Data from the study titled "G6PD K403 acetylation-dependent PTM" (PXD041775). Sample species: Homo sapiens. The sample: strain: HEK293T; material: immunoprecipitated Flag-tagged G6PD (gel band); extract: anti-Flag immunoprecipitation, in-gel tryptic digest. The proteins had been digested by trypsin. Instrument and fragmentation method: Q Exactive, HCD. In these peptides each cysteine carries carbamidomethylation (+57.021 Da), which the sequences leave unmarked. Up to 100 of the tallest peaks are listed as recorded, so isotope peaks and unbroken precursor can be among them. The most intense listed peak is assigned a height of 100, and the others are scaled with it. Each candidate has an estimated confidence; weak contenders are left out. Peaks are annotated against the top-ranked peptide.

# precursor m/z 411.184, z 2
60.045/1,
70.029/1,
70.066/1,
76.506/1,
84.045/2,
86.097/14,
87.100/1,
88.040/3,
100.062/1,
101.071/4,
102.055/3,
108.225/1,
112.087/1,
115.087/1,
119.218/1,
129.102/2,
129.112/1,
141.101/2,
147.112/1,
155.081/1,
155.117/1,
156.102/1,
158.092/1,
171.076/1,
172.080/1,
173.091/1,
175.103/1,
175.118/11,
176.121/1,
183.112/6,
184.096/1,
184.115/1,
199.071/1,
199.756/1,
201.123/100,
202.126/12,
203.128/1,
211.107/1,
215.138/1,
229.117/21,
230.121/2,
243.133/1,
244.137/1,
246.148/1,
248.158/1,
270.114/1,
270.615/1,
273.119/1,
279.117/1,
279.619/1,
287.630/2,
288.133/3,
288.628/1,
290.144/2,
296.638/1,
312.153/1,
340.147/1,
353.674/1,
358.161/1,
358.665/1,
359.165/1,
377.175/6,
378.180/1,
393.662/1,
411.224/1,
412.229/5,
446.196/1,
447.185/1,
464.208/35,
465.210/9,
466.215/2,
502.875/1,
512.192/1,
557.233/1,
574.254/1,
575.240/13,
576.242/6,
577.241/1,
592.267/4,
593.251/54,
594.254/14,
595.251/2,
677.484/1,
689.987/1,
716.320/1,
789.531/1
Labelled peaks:
a2 201.12
y5 593.25
y4 464.21
b2 229.12
immonium L/I 86.10
y5 13C 594.25
y5-H2O 575.24
a2 13C 202.13
y1 175.12
y4 13C 465.21
y3 377.18
y5-H2O 13C 576.24
a1 88.04
y2 290.14
b2 13C 230.12
y4 13C2 466.22
y2-NH3 273.12
y3 13C 378.18
b3 358.16
y4-NH3 447.19
b2-H2O 211.11
int. LQ[Deamidated] 243.13
y6^2 353.67
int. LQ[Deamidated]-CO 215.14
y1 13C 176.12
immonium L/I 13C 87.10
y5-H2O 13C2 577.24
y4-H2O 446.20
a2 13C2 203.13
immonium R-NH3 112.09
y1-NH3 158.09
immonium S 60.05
y3-H2O 359.17
b3-H2O 340.15
int. LQ[Deamidated] 13C 244.14
immonium R 129.11
Peptide: DLQ[Deamidated]SSDR, 99%
Molecular formula: C31H52N10O16 | Intensity explained: 84% | Observed mass: 820.353 Da | Order not shown by the fragments: none